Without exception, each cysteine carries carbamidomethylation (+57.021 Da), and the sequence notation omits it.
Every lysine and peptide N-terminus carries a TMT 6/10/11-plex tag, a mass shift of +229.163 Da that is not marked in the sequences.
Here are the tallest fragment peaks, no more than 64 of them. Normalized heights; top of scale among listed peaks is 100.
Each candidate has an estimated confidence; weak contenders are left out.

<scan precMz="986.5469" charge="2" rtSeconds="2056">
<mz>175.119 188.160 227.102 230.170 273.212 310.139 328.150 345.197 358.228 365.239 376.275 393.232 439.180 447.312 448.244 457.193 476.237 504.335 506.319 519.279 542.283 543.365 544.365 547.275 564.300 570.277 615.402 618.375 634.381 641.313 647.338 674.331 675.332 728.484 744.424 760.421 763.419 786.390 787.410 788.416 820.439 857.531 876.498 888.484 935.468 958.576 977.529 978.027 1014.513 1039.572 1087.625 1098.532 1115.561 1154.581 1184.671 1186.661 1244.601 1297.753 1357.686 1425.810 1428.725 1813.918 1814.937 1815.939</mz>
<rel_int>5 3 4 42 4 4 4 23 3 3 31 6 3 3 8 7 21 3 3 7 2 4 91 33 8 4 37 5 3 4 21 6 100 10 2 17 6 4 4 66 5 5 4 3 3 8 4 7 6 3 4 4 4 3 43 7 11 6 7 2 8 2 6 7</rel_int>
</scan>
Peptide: DMAQLPETEIAPAK, 0.99
Modifications: only the fixed ones; Chemical formula: C81[13C]8H148N18[15N]2O27S; Theoretical neutral mass: 1971.0753 Da; Error: +2.0 ppm; Cleavages seen: 13 of 13; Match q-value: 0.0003; From protein: Microtubule-associated protein 4 (MAP4, P27816); Species: Homo sapiens
Peak annotations: 376.275 y(1), 447.312 y(2), 544.365 y(3), 615.402 y(4), 728.484 y(5), 857.531 y(6), 958.576 y(7), 1087.625 y(8), 1184.671 y(9), 1297.753 y(10), 1425.810 y(11), 345.197 b(1), 476.237 b(2), 547.275 b(3), 675.332 b(4), 788.416 b(5), 1014.513 b(7), 1115.561 b(8), 1244.601 b(9), 1357.686 b(10), 1428.725 b(11), 1098.532 b(8)-NH3, 448.244 a(2), 519.279 a(3), 647.338 a(4), 760.421 a(5), 978.027 precursor-NH3²⁺, 227.102 int. PE, 310.139 int. PET-H2O, 328.150 int. PET, 457.193 int. PETE, 570.277 int. PETEI, 641.313 int. PETEIA, 230.170 cleaved tag

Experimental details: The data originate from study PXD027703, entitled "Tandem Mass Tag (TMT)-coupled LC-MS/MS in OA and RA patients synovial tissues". The sample analysed here came from Homo sapiens. Conditions of this sample: run type: fraction series; material: synovial tissue; mixed groups: rheumatoid arthritis pools and osteoarthritis pools; extract: high pH reversed-phase peptide fraction. Cleavage enzyme: trypsin. Instrument: Q Exactive (fragmentation by HCD).